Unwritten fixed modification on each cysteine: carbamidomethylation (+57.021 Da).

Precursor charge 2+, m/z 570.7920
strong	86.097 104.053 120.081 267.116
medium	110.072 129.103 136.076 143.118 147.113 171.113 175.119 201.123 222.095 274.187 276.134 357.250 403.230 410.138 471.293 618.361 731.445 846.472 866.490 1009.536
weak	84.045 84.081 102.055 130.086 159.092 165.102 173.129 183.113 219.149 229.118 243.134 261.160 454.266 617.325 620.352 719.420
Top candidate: MYDLFNPLK
Posterior probability: 99%
Other candidates: nothing close
Molecular formula: C54H81N11O14S; Calculated mass: 1139.5685 Da; Error: +0.8 ppm; Backbone bonds with an ion: 7 of 8; Neutral mass: 1139.569 Da
Fragment assignments:
104.053 immonium M
267.116 a2
120.081 immonium F
86.097 immonium L/I
357.250 y3
136.076 immonium Y
846.472 y7
147.113 y1
201.123 internal DL-CO
410.138 b3
618.361 y5
731.445 y6
129.103 y1-H2O
1009.536 y8
471.293 y4
84.081 immonium K-NH3
229.118 internal DL
130.086 y1-NH3
261.160 internal LF
454.266 y4-NH3

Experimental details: Proteolytic enzyme: trypsin. Instrument = Q Exactive.